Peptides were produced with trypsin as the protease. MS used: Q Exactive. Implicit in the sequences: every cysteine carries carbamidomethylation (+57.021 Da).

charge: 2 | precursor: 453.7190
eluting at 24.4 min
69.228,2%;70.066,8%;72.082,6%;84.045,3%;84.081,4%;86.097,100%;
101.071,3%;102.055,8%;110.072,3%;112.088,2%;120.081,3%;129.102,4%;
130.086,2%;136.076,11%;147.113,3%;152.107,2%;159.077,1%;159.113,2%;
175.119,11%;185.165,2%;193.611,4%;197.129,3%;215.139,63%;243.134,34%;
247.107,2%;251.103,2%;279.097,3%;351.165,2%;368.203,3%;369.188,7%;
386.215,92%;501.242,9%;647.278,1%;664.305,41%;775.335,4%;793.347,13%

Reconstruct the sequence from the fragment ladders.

Converting the precursor at m/z 453.7190 (2+) to neutral mass gives 905.423 Da.

y ladder, read from the C-terminal end, beginning with water plus a proton (19.018):
y1 175.119: +156.101 = R
y3 386.215: +211.096 = possibly N + P (order not shown)
y4 501.242: +115.027 = D
y5 664.305: +163.063 = Y
y6 793.347: +129.042 = E
The last y ion falls 113.08 short of MH+, which corresponds to L/I

Together the steps give LEYD[gap 211.096]R, with each open stretch written as its mass. Any L could be I.

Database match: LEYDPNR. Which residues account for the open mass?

PN weighs 211.096, for the gap of 211.096.
Calculated mass 905.424 Da; observed 905.423 Da.

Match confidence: 99%
Peak assignments:
| m/z | ion |
|---|---|
| 70.066 | immonium P |
| 84.045 | immonium E-H2O |
| 86.097 | immonium L/I |
| 102.055 | immonium E |
| 112.088 | immonium R-NH3 |
| 136.076 | immonium Y |
| 175.119 | y1 |
| 215.139 | a2 |
| 243.134 | b2 |
| 251.103 | internal YD-CO |
| 279.097 | internal YD |
| 368.203 | y3-H2O |
| 369.188 | y3-NH3 |
| 386.215 | y3 |
| 501.242 | y4 |
| 647.278 | y5-NH3 |
| 664.305 | y5 |
| 775.335 | y6-H2O |
| 793.347 | y6 |